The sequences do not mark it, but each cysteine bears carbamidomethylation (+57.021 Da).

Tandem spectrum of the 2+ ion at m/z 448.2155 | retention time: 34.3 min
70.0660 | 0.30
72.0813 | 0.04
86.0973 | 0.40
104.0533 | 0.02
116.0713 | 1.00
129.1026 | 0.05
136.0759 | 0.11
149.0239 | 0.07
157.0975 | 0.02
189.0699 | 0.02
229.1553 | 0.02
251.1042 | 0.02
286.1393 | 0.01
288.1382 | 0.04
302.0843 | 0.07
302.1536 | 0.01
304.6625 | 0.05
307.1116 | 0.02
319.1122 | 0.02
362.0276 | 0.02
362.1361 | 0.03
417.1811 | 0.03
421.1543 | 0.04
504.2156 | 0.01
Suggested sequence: MGVESYLP - 99%
Modifications: none; Theoretical neutral mass: 894.4157 Da; Share of listed intensity explained: 87%; Protein match: Prolyl hydroxylase EGLN2 (EGLN2, Q96KS0); Protein's organism: Homo sapiens; Specificity: one end was not made by the enzyme; Stretches of unproven order: M1-G2
Peak labels: y1 = 116.0713 | y2 = 229.1553 | b2 = 189.0699 | b3 = 288.1382 | b4 = 417.1811 | b5 = 504.2156 | int GV-28 = 129.1026 | int GV = 157.0975 | int SY = 251.1042 | int GVE = 286.1393 | immonium P = 70.0660 | immonium V = 72.0813 | immonium L/I = 86.0973 | immonium M = 104.0533 | immonium Y = 136.0759

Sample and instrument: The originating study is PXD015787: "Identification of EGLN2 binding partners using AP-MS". Biological source: Homo sapiens. Conditions of this sample: material: cell lysate GST pull-down; extract: GST affinity purification, tryptic peptides. Enzyme used for proteolysis: trypsin. MS2 spectra: HCD, acquired on Q Exactive.